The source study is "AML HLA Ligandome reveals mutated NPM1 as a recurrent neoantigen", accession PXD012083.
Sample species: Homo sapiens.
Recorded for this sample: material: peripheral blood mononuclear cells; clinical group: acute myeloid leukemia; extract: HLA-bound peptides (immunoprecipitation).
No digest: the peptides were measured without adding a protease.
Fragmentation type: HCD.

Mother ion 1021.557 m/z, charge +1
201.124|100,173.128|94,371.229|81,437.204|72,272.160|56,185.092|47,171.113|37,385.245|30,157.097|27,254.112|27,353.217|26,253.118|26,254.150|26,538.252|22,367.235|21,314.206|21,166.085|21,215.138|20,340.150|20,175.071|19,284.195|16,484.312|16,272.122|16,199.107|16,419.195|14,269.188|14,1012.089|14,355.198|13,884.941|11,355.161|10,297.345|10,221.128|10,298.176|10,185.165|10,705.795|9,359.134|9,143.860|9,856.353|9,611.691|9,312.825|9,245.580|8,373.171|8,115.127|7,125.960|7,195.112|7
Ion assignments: 157.097 [int(PS-CO)]; 166.085 [y1+]; 171.113 [int(IG)]; 173.128 [a2+]; 175.071 [int(SS)]; 185.092 [int(PS)]; 199.107 [int(TP)]; 201.124 [b2+]; 215.138 [int(IT)]; 253.118 [y2+]; 254.112 [int(PSS-H2O)]; 254.150 [int(GIT-H2O)]; 272.122 [int(PSS)]; 272.160 [int(GIT)]; 284.195 [int(IGI)]; 314.206 [b3+]; 340.150 [y3+]; 371.229 [b4+]; 373.171 [int(TPSS)]; 385.245 [int(IGIT)]; 419.195 [y4-H2O+]; 437.204 [y4+]; 484.312 [b5+]; 538.252 [y5+]
Sequence: TVIGITPSSF [0.99]
Modified residues: none
Chemical formula: C47H76N10O15
Theoretical neutral mass: 1020.5492 Da
Intensity explained: 78%
Backbone bonds with an ion: 8 of 9
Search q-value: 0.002
Species: Homo sapiens
Observed mass: 1020.550 Da
Order not fixed by the main ion series: T1-V2